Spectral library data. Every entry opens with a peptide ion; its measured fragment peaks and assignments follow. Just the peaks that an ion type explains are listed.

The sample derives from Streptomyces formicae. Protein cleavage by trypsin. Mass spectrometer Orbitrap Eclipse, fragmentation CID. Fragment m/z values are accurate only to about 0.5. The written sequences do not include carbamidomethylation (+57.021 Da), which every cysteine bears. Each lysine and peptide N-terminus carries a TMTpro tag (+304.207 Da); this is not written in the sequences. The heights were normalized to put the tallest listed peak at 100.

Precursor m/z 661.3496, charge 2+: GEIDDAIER
287.10 [9%] <y2-NH3>
417.13 [9%] <y3>
488.31 [99%] <y4>
489.27 [11%] <y4 iso1>
491.31 [11%] <b2>
603.35 [100%] <y5>
604.34 [36%] <b3>
652.30 [50%] <p-H2O^2+>
719.42 [77%] <b4>
831.42 [13%] <y7>
834.40 [79%] <b5>
835.32 [10%] <b5 iso1>
1018.56 [20%] <b7>
1147.58 [36%] <b8>
Probability: 99%